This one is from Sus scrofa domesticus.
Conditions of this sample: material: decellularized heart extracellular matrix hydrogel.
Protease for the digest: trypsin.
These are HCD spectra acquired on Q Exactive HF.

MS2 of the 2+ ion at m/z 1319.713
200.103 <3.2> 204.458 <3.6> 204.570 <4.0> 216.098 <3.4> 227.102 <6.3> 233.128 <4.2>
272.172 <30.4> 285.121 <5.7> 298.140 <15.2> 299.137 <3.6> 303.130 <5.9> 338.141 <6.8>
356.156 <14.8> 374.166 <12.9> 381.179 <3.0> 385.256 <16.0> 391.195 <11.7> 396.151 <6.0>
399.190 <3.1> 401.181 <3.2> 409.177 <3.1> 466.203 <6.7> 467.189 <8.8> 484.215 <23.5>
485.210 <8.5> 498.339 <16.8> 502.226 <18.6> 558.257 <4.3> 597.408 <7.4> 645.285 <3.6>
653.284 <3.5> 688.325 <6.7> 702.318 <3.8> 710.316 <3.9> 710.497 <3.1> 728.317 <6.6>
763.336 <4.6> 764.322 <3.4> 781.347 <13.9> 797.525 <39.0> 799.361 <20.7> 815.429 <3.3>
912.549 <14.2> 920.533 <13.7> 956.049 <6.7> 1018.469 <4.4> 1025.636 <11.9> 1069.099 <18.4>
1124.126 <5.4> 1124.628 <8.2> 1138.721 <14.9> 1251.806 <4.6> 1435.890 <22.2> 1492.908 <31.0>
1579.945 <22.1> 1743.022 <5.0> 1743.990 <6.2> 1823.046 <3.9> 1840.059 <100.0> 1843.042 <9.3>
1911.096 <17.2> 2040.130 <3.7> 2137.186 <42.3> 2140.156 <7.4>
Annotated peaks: 272.17: y_2 +PR, 385.26: y_3 +L, 498.34: y_4 +L, 597.41: y_5 +V, 710.50: y_6 +L, 797.53: y_7 +S, 912.55: y_8 +D, 1025.64: y_9 +I, 1138.72: y_10 +L, 1251.81: y_11 +L, 1435.89: y_13 +PS, 1492.91: y_14 +G, 1579.95: y_15 +S, 1840.06: y_17 +PY, 920.53: y_17^2+, 1911.10: y_18 +A, 956.05: y_18^2+, 2040.13: y_19 +E, 2137.19: y_20 +P, 1069.10: y_20^2+, 216.10: b_3 +TGG, 303.13: b_4 +S, 374.17: b_5 +A, 502.23: b_6 +Q, 728.32: b_8 +PE, 799.36: b_9 +A, 1823.05: y_17-NH3, 1124.13: y_21-H2O^2+, 285.12: b_4-H2O, 356.16: b_5-H2O, 484.22: b_6-H2O, 710.32: b_8-H2O, 781.35: b_9-H2O, 200.10: internal AQ, 227.10: internal PE, 298.14: internal PEA, 558.26: internal PEAPY, 645.29: internal PEAPYS, 1124.63: y_21-H2O^2+ iso1
Leading candidate: TGGSAQPEAPYSGPSLLIDSLVLLPR - almost certain
Chemical formula: C118H192N30O38 | Intensity explained: 82% | Bonds covered: 20 of 25 | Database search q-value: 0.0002 | Measured neutral mass: 2637.411 Da | Residues whose order the peaks leave open: T1-G3, P10-Y11, P14-S15, P25-R26